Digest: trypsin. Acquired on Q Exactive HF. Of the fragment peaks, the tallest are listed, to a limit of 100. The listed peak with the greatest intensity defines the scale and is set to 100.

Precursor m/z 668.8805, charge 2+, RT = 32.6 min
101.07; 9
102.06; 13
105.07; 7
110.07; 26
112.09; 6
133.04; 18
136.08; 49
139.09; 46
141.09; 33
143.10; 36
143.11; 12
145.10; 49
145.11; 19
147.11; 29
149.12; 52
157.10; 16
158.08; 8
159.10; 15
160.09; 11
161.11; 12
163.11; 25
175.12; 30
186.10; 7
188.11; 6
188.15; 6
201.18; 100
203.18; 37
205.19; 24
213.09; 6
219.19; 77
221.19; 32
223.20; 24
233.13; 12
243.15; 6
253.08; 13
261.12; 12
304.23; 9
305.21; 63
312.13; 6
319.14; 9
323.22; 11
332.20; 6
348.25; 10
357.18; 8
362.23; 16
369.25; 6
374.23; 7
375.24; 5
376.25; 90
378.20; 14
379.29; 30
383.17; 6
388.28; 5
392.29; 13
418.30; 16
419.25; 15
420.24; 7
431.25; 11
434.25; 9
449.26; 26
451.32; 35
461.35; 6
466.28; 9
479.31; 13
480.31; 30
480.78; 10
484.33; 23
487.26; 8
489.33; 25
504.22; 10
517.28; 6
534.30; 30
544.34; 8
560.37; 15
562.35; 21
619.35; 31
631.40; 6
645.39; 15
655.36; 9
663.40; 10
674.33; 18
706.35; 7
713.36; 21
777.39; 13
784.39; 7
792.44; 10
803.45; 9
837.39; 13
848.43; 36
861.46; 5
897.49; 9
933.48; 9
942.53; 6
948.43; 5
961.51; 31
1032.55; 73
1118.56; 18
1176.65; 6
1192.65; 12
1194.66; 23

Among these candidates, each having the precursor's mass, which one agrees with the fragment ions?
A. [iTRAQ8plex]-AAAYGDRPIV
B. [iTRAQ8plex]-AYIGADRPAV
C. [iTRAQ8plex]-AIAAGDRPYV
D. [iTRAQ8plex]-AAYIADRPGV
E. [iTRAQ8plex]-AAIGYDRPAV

[iTRAQ8plex]-AIAAGDRPYV, choice C.

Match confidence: 99%
Annotated peaks:
378.20: y3
534.30: y4
706.35: y6
777.39: y7
848.43: y8
961.51: y9
376.25: b1
489.33: b2
560.37: b3
631.40: b4
803.45: b6
517.28: y4-NH3
942.53: b7-NH3
348.25: a1
461.35: a2
112.09: imm R-NH3
136.08: imm Y